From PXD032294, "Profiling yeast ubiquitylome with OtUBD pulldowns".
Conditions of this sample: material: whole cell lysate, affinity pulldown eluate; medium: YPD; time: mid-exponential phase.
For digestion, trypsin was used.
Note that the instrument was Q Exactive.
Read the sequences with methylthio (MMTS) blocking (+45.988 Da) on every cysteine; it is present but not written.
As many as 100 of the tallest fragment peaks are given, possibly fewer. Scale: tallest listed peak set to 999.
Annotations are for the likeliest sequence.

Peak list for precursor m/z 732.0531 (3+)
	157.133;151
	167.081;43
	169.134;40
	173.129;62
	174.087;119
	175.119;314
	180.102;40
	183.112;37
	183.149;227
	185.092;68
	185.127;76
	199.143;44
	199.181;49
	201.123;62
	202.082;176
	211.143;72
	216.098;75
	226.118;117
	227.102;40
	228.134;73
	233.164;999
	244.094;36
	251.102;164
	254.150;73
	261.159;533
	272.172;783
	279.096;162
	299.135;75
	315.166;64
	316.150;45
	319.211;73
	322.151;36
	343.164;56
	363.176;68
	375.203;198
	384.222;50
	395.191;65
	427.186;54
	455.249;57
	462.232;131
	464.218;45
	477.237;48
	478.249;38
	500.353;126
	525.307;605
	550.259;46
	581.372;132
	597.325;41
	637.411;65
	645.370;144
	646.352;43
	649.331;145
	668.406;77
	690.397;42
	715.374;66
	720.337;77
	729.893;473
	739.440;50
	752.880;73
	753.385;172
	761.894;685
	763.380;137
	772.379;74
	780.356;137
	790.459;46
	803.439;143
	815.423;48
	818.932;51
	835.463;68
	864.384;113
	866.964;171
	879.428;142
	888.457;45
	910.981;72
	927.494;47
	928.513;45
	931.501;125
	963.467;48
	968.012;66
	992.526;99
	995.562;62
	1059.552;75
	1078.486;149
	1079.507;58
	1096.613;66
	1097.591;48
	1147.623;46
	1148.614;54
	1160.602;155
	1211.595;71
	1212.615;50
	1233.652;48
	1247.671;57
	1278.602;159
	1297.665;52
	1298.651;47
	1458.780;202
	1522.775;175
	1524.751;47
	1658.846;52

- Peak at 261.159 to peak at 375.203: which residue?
  The peaks are 114.044 apart, matching asparagine (N) with residue mass 114.043.

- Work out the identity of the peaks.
  175.119 y1 +R
322.151 y2 +M(ox)
645.370 y5 +PLL
803.439 y7 +AS
931.501 y8 +Q
1059.552 y9 +Q
1160.602 y10 +T
1297.665 y11 +H
649.331 y11++
1522.775 y13 +PQ
761.894 y13++
866.964 y15++ +PI
261.159 b2 +FL
375.203 b3 +N
462.232 b4 +S
581.372 y5-CH4SO
668.406 y6-CH4SO
715.374 y6-NH3
739.440 y7-CH4SO
995.562 y9-CH4SO
1096.613 y10-CH4SO
1458.780 y13-CH4SO
729.893 y13-CH4SO++
752.880 y13-H2O++
753.385 y13-NH3++
233.164 a2
299.135 int(NSP)
315.166 int(LNS)
363.176 int(PQH)
720.337 int(PQHTQQ)

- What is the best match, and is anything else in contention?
  FLNSPIPQHTQQASPLLM(ox)R [near certain]

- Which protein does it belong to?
  SRP-independent targeting protein 1 (SND1, Q04007), residues 671 to 689.

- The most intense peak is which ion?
  The m/z 233.164 peak is a2, meaning the first 2 residues (FL), charge 1+, minus CO.

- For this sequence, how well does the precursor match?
  Against the calculated m/z of 732.0528, the error is +0.5 ppm.